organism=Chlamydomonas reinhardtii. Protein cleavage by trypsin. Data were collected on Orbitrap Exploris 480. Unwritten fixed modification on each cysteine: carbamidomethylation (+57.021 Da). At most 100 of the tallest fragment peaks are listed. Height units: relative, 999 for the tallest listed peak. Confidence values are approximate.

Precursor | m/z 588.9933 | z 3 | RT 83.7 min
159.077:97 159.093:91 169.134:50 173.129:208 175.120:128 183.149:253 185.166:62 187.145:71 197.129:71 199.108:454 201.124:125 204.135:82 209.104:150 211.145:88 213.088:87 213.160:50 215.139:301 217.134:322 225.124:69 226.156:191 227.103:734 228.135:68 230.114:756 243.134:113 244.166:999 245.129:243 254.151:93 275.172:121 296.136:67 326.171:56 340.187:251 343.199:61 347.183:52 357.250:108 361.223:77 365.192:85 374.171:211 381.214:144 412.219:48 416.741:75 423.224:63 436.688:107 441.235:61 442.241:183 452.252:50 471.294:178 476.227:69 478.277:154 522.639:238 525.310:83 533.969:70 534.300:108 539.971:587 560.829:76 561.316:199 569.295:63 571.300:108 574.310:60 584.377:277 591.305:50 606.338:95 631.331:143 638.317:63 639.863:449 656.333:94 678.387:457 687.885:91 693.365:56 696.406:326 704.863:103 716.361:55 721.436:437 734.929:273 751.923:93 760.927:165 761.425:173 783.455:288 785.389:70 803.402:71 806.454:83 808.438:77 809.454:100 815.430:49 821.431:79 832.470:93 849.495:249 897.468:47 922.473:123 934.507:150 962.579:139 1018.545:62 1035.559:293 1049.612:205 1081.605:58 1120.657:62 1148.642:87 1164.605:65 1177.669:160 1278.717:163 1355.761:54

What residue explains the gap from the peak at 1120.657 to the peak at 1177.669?
The match is glycine (G): gap 57.012, residue mass 57.021.

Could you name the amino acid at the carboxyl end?
K (lysine).

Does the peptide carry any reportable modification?
Negative.

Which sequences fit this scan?
  FPELTGASLQHLNLPK - very high, 99%

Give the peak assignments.
y(2)	244.166
int(TGA)	230.114
y(15)+++	539.971
y(12)++	639.863
y(6)	721.436
y(13)++	696.406
a(2)	217.134
y(5)	584.377
int(PEL)	340.187
y(7)	849.495
b(2)	245.129
b(3)	374.171
y(9)	1049.612
y(2)-H2O	226.156
y(4)	471.294
y(14)++ isotope	761.425
y(14)++	760.927
y(12)	1278.717
y(11)	1177.669
int(HLNL)	478.277
y(8)	962.579
y(3)	357.250
b(13)++	704.863
y(15)++	809.454
y(7)-NH3	832.470
y(14)-H2O++	751.923
y(13)-NH3++	687.885
int(HLN)	365.192
y(9)++	525.310
y(6)++	361.223
y(10)++	560.829
y(7)-NH3++	416.741
b(8)	803.402
b(8)-H2O	785.389
int(PELTGA)	569.295
y(10)	1120.657
int(PELT)	441.235
int(LTGA)	343.199
b(7)	716.361
b(11)++	591.305